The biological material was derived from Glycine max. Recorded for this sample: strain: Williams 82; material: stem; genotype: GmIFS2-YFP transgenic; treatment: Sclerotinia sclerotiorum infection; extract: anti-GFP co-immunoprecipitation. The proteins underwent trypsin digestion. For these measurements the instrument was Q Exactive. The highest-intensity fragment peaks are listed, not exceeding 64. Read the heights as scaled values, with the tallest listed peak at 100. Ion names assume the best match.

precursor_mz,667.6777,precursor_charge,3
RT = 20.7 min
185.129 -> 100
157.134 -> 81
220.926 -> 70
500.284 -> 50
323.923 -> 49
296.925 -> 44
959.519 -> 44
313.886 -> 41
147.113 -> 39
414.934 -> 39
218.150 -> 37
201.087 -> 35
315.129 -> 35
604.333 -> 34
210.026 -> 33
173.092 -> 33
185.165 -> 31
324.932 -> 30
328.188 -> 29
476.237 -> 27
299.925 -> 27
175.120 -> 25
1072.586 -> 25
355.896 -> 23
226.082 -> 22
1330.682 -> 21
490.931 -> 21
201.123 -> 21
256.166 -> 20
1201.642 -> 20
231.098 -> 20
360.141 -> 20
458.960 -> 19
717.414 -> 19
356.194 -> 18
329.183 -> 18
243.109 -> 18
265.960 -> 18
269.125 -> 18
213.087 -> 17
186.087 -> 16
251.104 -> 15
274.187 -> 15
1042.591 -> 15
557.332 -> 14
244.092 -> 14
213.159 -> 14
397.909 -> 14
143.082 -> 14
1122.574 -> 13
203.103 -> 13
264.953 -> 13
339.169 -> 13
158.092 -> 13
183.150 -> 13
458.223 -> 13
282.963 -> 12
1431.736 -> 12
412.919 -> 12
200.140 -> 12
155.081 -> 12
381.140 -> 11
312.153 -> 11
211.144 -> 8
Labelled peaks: b2 at 185.129; a2 at 157.134; y8 at 959.519; y1 at 147.113; y2 at 218.150; int AEN at 315.129; y5 at 604.333; y4 at 476.237; y11 at 1330.682; y2-NH3 at 201.123; b3 at 256.166; y10 at 1201.642; int TEE at 360.141; y6 at 717.414; int INQ at 356.194; y3-H2O at 329.183; y4-H2O at 458.223; y12 at 1431.736; y2-H2O at 200.140
Putative IDs:
  LAAENATEEINQLKEEAK | confident, 99%
Elemental formula: C84H141N23O33
Calculated mass: 2000.0062 Da
Precursor mass error: +2.5 ppm
Explained intensity: 37%
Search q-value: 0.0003
Measured neutral mass: 2000.011 Da